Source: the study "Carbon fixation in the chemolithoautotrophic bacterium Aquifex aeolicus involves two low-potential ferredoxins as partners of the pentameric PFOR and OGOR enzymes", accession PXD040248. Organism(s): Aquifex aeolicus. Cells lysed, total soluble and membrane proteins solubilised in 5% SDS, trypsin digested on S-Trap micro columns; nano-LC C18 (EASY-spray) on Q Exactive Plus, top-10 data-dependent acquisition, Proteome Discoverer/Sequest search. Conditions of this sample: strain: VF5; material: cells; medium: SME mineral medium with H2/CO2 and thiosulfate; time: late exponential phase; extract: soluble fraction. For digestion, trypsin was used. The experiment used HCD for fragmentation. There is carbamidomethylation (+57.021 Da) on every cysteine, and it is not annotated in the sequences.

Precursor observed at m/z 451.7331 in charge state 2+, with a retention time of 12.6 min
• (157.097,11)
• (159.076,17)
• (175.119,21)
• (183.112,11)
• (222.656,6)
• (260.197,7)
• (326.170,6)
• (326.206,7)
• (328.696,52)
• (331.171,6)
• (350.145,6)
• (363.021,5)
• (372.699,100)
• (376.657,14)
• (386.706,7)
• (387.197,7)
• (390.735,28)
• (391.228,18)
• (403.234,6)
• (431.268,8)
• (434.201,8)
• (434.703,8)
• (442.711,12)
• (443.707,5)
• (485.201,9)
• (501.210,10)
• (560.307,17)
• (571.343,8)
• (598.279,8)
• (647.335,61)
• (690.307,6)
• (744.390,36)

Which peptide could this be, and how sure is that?
1. ASPSEGNIK (prob. 99%)

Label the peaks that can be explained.
372.699 -> y7^2+; 647.335 -> y6; 744.390 -> y7; 560.307 -> y5; 159.076 -> b2; 485.201 -> PSEGN internal; 260.197 -> y2

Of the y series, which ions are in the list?
y2, y5, y6 and y7.

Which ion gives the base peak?
The identity of the m/z 372.699 peak is y7^2+: the last 7 residues (PSEGNIK), charge 2+.